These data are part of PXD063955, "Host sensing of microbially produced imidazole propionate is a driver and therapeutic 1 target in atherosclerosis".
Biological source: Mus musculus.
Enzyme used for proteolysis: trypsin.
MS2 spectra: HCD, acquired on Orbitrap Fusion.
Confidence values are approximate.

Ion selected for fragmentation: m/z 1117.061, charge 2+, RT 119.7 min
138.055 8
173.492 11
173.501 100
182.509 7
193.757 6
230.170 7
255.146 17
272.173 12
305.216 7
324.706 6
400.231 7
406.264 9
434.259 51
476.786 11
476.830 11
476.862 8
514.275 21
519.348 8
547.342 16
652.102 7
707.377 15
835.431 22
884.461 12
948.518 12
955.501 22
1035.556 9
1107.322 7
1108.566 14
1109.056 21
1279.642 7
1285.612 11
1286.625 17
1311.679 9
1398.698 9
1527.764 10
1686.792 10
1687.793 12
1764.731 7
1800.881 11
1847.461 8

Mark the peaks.
y2 +PR at 272.173, y3 +Q at 400.231, y4 +N at 514.275, y8 at 884.461, y9 +A at 955.501, y12 +SNE at 1285.612, y13 +L at 1398.698, y15 +C[Carbamidomethyl]Q at 1686.792, b1 +[TMTpro]-E at 434.259, b2 +I at 547.342, b3 +C[Carbamidomethyl] at 707.377, b4 +Q at 835.431, b5 +L at 948.518, b6 +S at 1035.556, y2-NH3 at 255.146, a1 at 406.264, a2 at 519.348, p-NH3²⁺ at 1108.566, cleaved tag at 305.216, y12 M+1 at 1286.625, y15 M+1 at 1687.793

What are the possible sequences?
[TMTpro]-EIC[Carbamidomethyl]QLSNEAGIAENQPR, probability 0.99